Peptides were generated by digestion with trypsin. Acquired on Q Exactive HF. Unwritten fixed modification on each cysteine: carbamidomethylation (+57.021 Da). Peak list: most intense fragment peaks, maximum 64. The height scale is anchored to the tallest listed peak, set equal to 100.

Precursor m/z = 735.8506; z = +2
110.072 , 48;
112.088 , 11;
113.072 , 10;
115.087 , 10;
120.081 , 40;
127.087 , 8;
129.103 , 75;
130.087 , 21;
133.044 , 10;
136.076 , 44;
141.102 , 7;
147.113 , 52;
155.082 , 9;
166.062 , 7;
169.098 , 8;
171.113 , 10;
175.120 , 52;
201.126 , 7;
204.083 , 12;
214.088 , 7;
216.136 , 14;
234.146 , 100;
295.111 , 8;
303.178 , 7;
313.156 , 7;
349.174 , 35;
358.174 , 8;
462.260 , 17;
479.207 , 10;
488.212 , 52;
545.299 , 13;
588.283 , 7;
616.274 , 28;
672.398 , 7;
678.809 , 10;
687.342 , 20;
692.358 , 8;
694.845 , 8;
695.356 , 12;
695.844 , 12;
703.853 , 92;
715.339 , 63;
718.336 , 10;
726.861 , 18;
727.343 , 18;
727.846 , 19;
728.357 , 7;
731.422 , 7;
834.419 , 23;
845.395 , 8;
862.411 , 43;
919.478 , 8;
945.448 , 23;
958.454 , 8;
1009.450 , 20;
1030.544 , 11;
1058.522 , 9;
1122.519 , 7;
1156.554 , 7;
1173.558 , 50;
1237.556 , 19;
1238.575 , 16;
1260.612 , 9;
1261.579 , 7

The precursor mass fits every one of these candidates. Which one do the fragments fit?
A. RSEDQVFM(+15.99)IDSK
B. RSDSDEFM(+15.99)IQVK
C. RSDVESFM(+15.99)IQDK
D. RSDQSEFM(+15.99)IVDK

The answer is A. b and y ions matched in the spectrum: 12 for A, 1 for B, 1 for C and 1 for D.

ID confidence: near certain, 99%
Assigned peaks: 112.088 -> immonium R-NH3, 120.081 -> immonium F, 129.103 -> y1-H2O, 130.087 -> y1-NH3, 147.113 -> y1, 216.136 -> y2-H2O, 234.146 -> y2, 295.111 -> int(FM(+15.99)), 349.174 -> y3, 358.174 -> b6++, 462.260 -> y4, 488.212 -> b4, 545.299 -> y5-CH4SO, 616.274 -> b5, 687.342 -> a6, 703.853 -> p-CH4SO++, 715.339 -> b6, 727.343 -> p-NH3++, 727.846 -> p-NH3++ isotope, 834.419 -> a7, 862.411 -> b7, 945.448 -> b8-CH4SO, 1009.450 -> b8, 1122.519 -> b9, 1173.558 -> b10-CH4SO, 1237.556 -> b10